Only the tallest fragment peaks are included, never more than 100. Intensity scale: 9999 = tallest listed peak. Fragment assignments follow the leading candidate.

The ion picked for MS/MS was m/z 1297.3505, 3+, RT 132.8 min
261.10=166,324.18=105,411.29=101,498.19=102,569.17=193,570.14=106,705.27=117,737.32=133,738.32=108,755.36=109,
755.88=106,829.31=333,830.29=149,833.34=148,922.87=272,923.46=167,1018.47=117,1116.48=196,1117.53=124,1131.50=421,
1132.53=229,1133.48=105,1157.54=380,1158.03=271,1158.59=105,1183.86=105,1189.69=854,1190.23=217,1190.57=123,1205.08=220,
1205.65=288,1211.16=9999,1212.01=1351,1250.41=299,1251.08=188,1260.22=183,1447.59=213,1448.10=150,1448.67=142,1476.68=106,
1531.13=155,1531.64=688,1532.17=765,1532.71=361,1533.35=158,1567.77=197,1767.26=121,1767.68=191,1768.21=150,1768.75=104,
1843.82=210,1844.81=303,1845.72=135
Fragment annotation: b12-H2O = 1189.69, y31²⁺ = 1531.64, b8 = 829.31, y25²⁺ = 1250.41, y18²⁺ = 922.87, y29²⁺ = 1447.59, y18 = 1843.82, b8 isotope = 830.29
Suggested sequence: IFPPESSAPAPLALPLSVTSAPTAVNSSAPADKPLSNM(ox)K, probability 90%
Modified residues: oxidation on M38
Theoretical neutral mass: 3889.0183 Da
Precursor error: +2.9 ppm
Intensity explained: 14%
Source protein: Poly [ADP-ribose] polymerase (Parp1, Q921K2)
Neutral mass: 3889.030 Da
Residues the ladder does not order: I1-A8, P9-A10, P11-L14, P15-A21, P22-K39

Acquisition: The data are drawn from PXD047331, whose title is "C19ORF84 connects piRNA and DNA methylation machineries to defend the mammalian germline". The specimen is from Mus musculus. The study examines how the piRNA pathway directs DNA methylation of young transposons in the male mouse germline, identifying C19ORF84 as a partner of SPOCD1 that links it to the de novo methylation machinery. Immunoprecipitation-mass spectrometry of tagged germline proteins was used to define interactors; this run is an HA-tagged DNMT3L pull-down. The proteins underwent trypsin digestion. MS instrument: Orbitrap Fusion Lumos | fragmentation: HCD. Expect fragment mass errors of up to 0.5 m/z.